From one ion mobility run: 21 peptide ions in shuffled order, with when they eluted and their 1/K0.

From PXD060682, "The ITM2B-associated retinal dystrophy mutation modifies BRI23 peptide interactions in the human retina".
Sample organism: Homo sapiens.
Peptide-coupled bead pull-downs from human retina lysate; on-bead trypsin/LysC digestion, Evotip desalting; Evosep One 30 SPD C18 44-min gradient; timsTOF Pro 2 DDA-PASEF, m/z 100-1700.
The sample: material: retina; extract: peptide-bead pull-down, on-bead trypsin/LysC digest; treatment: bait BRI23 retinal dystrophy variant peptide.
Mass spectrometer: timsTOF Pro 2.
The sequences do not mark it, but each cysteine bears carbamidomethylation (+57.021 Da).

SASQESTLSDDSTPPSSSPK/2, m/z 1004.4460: 10.9 min, 1/K0 1.149
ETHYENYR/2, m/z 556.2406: 7.2 min, 1/K0 0.868
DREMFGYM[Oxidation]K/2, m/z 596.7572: 20.4 min, 1/K0 0.908
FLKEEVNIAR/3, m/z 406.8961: 17.5 min, 1/K0 0.774
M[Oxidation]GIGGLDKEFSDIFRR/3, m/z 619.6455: 37.9 min, 1/K0 0.886
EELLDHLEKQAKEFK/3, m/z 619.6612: 33.8 min, 1/K0 0.862
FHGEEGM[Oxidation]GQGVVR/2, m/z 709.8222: 12.7 min, 1/K0 0.966
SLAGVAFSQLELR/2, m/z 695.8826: 37.7 min, 1/K0 1.005
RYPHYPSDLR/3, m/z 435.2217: 12.5 min, 1/K0 0.793
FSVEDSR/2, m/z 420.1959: 11.0 min, 1/K0 0.784
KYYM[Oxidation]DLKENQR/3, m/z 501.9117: 12.3 min, 1/K0 0.782
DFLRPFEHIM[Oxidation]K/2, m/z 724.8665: 33.6 min, 1/K0 1.013
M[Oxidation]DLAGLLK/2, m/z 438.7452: 35.5 min, 1/K0 0.787
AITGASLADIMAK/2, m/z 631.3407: 33.6 min, 1/K0 1.005
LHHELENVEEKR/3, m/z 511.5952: 7.5 min, 1/K0 0.804
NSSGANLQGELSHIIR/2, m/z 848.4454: 32.0 min, 1/K0 1.106
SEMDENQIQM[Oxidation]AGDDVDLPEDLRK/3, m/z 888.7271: 31.2 min, 1/K0 0.987
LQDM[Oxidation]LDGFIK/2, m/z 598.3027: 36.0 min, 1/K0 0.904
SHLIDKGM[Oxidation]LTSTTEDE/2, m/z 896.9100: 19.3 min, 1/K0 1.109
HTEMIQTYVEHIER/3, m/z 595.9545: 25.9 min, 1/K0 0.901
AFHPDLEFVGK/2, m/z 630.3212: 28.1 min, 1/K0 0.953